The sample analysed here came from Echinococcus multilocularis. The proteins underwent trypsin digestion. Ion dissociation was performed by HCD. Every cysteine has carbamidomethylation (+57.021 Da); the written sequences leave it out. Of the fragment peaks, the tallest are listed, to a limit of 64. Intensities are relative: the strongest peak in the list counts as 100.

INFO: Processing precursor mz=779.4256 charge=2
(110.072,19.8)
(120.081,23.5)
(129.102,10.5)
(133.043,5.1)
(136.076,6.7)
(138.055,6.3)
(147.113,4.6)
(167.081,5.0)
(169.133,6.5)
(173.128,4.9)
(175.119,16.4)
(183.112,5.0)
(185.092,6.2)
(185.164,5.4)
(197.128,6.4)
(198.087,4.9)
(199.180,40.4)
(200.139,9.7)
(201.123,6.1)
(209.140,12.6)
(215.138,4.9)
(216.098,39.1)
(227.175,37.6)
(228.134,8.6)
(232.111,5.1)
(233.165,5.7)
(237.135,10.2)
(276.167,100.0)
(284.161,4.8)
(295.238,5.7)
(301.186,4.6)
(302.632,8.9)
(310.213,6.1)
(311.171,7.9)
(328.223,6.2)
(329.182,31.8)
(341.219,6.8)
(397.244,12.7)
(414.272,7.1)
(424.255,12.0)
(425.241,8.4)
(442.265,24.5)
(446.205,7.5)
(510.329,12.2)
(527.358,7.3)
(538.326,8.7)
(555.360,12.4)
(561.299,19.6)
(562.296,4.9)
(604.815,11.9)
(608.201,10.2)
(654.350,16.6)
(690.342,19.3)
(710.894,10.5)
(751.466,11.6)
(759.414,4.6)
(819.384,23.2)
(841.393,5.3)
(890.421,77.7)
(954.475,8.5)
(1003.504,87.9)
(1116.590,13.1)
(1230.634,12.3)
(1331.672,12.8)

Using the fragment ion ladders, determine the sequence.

With a charge of 2+, the precursor at m/z 779.4256 amounts to 1556.837 Da as a neutral molecule.

y ions read from the C-terminal end; the starting point is water plus a proton (19.018):
y1 175.119: +156.101 = R
y2 276.167: +101.048 = T
y 561.299: +285.132 = a gap consistent with E + R, or V + W
y 690.342: +129.043 = E
y 819.384: +129.042 = E
y 890.421: +71.037 = A
y 1003.504: +113.083 = L/I
y 1116.590: +113.086 = L/I
y 1230.634: +114.044 = N
y 1331.672: +101.038 = T
MH+ exceeds the last y ion by 226.17, corresponding to perhaps L/I + L/I

b-ion series, N-terminus onward, starting at 1.007 (a proton):
b2 227.175: +226.168 = perhaps L/I + L/I
b3 328.223: +101.048 = T
b4 442.265: +114.042 = N

These steps get as far as [226.168]TNLLAEE[285.132]TR, leaving the gaps open. Leu and Ile weigh the same, so both are written L.

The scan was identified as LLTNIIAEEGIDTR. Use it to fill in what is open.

LL accounts for the 226.168 gap (calc. 226.168).
GID accounts for the 285.132 gap (calc. 285.132).
The whole peptide comes to 1556.841 Da, against 1556.837 measured.

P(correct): 0.99
What each peak is:
276.167	y2
1003.504	y9
890.421	y8
199.180	a2
216.098	int. TN
227.175	b2
329.182	int. LTN
442.265	b4
819.384	y7
561.299	y5
690.342	y6
175.119	y1
1116.590	y10
1331.672	y12
1230.634	y11
424.255	b4-H2O
200.139	int. NI-CO
538.326	b5-NH3
228.134	int. NI
425.241	b4-NH3
311.171	int. LTN-H2O
414.272	a4
341.219	int. NII
197.128	int. LT-H2O
328.223	b3
310.213	b3-H2O
215.138	int. LT
198.087	int. TN-H2O